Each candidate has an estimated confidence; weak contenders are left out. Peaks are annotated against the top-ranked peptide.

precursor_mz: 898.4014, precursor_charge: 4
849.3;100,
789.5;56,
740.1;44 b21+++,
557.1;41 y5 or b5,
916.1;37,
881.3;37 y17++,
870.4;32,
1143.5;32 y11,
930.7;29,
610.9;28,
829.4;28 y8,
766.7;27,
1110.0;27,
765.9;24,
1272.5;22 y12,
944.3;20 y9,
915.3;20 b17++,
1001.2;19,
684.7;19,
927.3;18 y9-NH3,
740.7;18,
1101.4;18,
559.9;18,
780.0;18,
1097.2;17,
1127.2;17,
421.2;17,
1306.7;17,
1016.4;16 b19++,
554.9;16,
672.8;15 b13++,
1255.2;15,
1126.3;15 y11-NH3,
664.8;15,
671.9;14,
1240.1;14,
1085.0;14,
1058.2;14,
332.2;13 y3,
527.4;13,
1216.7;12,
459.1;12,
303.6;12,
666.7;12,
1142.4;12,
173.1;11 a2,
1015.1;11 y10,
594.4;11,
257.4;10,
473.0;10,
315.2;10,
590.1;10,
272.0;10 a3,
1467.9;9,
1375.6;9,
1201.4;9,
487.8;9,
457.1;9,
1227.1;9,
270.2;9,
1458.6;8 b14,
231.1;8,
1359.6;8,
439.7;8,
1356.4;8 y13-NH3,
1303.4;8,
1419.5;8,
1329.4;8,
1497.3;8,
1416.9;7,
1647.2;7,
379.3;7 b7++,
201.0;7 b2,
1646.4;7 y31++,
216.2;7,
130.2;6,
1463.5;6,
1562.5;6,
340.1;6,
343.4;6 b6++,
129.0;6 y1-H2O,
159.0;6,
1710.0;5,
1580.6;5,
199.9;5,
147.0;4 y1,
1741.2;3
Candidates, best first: {"AEVKEEAKDEASGNNQEMADATEQAN(+0.98)GNTPQGQK": 0.95}
PTMs: deamidation on N26 | Calculated mass: 3589.5711 Da | Share of listed intensity explained: 30% | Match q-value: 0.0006 | Order not shown by the fragments: A1-E2, K4-E6, K8-G13, N15-E17, M18-A19, D20-A21, G27-Q31, G32-Q33

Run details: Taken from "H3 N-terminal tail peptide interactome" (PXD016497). Species sampled: Xenopus laevis. Sample details: material: egg extract; extract: biotinylated H3.3 N-terminal tail peptide pull-down, streptavidin beads. Cleaved with trypsin. Peptides were fragmented with HCD and the spectra were recorded on Orbitrap Fusion. Low-resolution MS/MS; allow 0.5 m/z on fragment masses.